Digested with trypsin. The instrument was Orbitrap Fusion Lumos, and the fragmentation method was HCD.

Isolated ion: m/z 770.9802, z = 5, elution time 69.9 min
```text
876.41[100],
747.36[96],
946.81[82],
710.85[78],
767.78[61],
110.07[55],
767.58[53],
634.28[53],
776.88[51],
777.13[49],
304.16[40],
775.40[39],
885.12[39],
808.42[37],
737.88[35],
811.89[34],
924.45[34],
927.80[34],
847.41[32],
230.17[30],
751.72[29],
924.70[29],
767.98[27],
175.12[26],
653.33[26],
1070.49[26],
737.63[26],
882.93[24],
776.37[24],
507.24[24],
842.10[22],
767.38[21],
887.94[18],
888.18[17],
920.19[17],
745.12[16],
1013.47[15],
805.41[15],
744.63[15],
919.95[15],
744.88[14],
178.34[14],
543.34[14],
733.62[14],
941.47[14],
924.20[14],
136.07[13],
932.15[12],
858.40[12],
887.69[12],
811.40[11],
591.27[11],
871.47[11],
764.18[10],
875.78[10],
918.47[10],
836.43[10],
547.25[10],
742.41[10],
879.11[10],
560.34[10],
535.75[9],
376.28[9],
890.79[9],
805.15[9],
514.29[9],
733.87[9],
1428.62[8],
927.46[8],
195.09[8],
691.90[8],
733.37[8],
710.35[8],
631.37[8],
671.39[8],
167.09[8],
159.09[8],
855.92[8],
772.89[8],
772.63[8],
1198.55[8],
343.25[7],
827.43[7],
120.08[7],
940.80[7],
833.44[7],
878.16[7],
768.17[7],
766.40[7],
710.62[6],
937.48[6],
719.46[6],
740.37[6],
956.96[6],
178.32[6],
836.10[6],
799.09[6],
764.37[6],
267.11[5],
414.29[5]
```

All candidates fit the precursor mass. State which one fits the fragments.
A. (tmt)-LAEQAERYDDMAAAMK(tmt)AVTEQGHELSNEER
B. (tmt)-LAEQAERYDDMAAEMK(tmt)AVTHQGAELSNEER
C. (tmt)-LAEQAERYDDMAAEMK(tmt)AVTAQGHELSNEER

Final answer: A, (tmt)-LAEQAERYDDMAAAMK(tmt)AVTEQGHELSNEER. b and y ions matched: 32 for A, 18 for B and 26 for C.

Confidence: firm, 99%
Annotation: 175.12 y1; 304.16 y2; 547.25 y4; 634.28 y5; 747.36 y6; 876.41 y7; 1013.47 y8; 507.24 y8++; 1070.49 y9; 535.75 y9++; 1198.55 y10; 1428.62 y12; 767.38 y19+++; 343.25 b1; 414.29 b2; 543.34 b3; 671.39 b4; 871.47 b6; 514.29 b7++; 653.33 b9++; 710.85 b10++; 776.37 b11++; 811.89 b12++; 847.41 b13++; 882.93 b14++; 751.72 b16+++; 775.40 b17+++; 808.42 b18+++; 842.10 b19+++; 885.12 b20+++; 927.80 b21+++; 946.81 b22+++; 858.40 y7-H2O; 591.27 y10-NH3++; 767.58 p-NH3^5; 167.09 internal-GH-CO; 195.09 internal-GH; 267.11 internal-HE; 560.34 internal-AMK(tmt); 110.07 immonium H; 136.07 immonium Y; 230.17 whole tag; 767.78 p-NH3^5 isotope; 767.98 p-NH3^5 2nd isotope; 768.17 p-NH3^5 3rd isotope